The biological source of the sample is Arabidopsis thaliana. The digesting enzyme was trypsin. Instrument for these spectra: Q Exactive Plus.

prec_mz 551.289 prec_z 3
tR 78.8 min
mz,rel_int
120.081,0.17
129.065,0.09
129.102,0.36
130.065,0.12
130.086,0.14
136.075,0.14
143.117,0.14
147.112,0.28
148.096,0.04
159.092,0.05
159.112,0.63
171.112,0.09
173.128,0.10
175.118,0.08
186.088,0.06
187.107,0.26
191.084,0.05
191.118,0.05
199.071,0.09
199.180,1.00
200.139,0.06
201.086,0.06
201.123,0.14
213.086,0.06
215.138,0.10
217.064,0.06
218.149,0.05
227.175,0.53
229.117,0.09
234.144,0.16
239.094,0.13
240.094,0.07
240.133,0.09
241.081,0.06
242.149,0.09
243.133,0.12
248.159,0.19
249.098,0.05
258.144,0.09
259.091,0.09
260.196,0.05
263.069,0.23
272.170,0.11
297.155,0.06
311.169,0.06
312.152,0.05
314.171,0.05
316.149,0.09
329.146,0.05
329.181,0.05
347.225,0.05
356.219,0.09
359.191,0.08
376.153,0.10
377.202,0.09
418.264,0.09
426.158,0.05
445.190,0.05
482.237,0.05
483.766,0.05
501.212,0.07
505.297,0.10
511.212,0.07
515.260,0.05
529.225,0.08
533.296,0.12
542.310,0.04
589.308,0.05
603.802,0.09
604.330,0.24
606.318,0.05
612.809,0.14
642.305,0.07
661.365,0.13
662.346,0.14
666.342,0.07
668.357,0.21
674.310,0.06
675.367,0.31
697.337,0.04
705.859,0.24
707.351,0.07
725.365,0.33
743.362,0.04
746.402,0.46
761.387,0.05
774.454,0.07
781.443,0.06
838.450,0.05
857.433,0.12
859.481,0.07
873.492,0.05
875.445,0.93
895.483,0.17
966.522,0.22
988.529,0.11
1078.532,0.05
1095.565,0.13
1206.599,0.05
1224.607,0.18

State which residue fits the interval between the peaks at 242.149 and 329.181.
The gap amounts to 87.032; the matching residue is serine (S) at residue mass 87.032.

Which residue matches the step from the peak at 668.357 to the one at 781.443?
Gap: 113.086 | Match: leucine or isoleucine (L/I) | Residue mass: 113.084

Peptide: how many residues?
Number of residues: 15.

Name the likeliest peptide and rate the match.
  AGISVEEANIYKETK	0.99

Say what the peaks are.
129.102 is y1-H2O | 147.112 is y1 | 705.859 is y12²⁺ | 966.522 is y8 | 668.357 is y5 | 248.159 is y2 | 1224.607 is y10 | 895.483 is y7 | 130.086 is y1-NH3 | 662.346 is y11²⁺ | 136.075 is imm Y | 612.809 is y10²⁺ | 1095.565 is y9 | 505.297 is y4 | 377.202 is y3 | 316.149 is internal SVE | 240.133 is internal GIS-H2O | 603.802 is y10-H2O²⁺ | 258.144 is internal GIS | 129.065 is b2 | 242.149 is b3 | 359.191 is y3-H2O | 781.443 is y6 | 311.169 is b4-H2O | 483.766 is y8²⁺ | 329.181 is b4 | 1078.532 is y9-NH3 | 445.190 is internal SVEE | 1206.599 is y10-H2O | 697.337 is y12-NH3²⁺
Probable second peptide in the scan: LLEAAADAISK (2+, m/z 551.31): 227.175 is b2 | 234.144 is y2 | 356.219 is b3 | 418.264 is y4 | 604.330 is y6 | 675.367 is y7 | 746.402 is y8 | 875.445 is y9 | 988.529 is y10